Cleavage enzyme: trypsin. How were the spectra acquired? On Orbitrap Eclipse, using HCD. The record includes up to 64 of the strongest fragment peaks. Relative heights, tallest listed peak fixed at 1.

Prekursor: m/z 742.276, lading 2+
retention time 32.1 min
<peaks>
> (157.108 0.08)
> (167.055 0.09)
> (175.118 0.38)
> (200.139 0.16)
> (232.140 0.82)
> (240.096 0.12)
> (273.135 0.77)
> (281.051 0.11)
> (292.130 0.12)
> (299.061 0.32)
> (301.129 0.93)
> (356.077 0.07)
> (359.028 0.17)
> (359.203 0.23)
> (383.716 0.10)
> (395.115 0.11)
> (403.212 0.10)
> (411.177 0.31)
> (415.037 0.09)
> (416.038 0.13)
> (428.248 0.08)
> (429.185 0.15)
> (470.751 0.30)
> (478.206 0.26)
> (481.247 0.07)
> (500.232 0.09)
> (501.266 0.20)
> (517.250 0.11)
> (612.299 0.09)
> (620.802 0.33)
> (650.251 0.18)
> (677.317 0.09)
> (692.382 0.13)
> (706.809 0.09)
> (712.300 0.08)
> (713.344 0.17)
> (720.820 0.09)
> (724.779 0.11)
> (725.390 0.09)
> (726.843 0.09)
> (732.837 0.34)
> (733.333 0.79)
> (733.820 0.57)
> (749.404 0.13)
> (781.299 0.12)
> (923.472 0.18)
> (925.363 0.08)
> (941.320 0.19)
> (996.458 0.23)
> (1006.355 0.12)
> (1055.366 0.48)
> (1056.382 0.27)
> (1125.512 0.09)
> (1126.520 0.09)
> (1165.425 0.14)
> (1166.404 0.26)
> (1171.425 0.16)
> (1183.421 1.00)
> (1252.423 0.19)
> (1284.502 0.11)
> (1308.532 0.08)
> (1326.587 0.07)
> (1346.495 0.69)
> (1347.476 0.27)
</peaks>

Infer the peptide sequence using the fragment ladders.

In neutral form, the 2+ precursor at m/z 742.276 has a mass of 1482.537 Da.

y ions in order from the C-terminus, measured from water plus a proton (19.018):
y1 175.118: +156.100 = R
y2 232.140: +57.022 = G
y4 478.206: +246.066 = a gap that may be D + M (this step gives no order)
y6 650.251: +172.045 = a gap that may be D + G (this step gives no order)
y7 781.299: +131.048 = M
y8 941.320: +160.021 = C(+57.02)
y9 1055.366: +114.046 = N
y10 1183.421: +128.055 = Q
y11 1346.495: +163.074 = Y
The whole peptide (MH+) lies 137.05 above the last y ion, matching H

b ladder, read from the N-terminal end, beginning with a proton (1.007):
b2 301.129: +300.122 = a gap that may be H + Y, or N + W (this step gives no order)
b3 429.185: +128.056 = Q
b(n) 1006.355: +577.170 = a gap, not read here
b(n) 1252.423: +246.068 = a gap that may be D + M (this step gives no order)
Whole peptide (MH+, less water) minus the last b ion: 213.11 = a gap that may be G + R, or N + V (this step gives no order)

Reading, N- to C-terminus: HYQNC(cam)M<172.045><246.068>GR (unresolved stretches are given as masses).

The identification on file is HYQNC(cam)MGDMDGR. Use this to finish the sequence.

- GD: calculated 172.048, observed 172.045
- MD: calculated 246.067, observed 246.068
Whole peptide: calculated 1482.544 Da, measured 1482.537.

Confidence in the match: 99%
Explained peaks: [(175.118, "y1"), (232.140, "y2"), (478.206, "y4"), (650.251, "y6"), (781.299, "y7"), (941.320, "y8"), (1055.366, "y9"), (1183.421, "y10"), (1346.495, "y11"), (301.129, "b2"), (429.185, "b3"), (1006.355, "b8"), (1252.423, "b10"), (157.108, "y1-H2O"), (1165.425, "y10-H2O"), (1166.404, "y10-NH3"), (411.177, "b3-H2O"), (273.135, "a2"), (292.130, "YQ internal")]